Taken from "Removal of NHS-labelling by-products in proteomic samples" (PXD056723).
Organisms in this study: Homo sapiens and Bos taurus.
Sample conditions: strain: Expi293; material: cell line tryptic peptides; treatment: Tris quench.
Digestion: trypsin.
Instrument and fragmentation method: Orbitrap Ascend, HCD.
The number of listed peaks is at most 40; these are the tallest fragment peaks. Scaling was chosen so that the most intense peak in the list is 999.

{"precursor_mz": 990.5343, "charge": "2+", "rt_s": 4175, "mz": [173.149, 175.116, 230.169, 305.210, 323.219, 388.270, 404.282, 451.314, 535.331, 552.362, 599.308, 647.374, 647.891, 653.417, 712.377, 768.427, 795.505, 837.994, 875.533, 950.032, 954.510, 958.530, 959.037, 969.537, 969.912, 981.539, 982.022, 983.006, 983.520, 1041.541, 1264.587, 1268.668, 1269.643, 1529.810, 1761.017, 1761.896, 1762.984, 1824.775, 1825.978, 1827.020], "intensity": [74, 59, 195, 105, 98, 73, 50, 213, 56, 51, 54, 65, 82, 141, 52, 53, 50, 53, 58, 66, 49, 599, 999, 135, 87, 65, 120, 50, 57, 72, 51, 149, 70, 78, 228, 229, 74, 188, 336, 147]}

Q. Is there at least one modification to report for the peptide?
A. Yes, the peptide has a TMTpro tag on the N-terminus, oxidation on M1 and a TMTpro tag on K12.

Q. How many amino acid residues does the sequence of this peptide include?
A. 12 residues in total.

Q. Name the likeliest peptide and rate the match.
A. [+304.2071]-M[+15.9949]FIGGLSWDTTK[+304.2071]
Match probability: 0.99

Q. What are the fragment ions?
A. 305.210 whole tag; 451.314 y1; 535.331 y2-NH3; 552.362 y2; 599.308 b2; 653.417 y3; 768.427 y4; 954.510 y5; 958.530 prec-CH4SO++; 959.037 prec-CH4SO++ isotope; 982.022 prec-NH3++; 1041.541 y6; 1268.668 y9

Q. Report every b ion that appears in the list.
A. b2.

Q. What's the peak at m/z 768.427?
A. m/z: 768.427 | Ion: y4 | Description: the last 4 residues (DTTK), charge 1+

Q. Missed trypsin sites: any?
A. Missed sites: 0.

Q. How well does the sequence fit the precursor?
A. Theory gives m/z 990.5414; the error is then -7.2 ppm.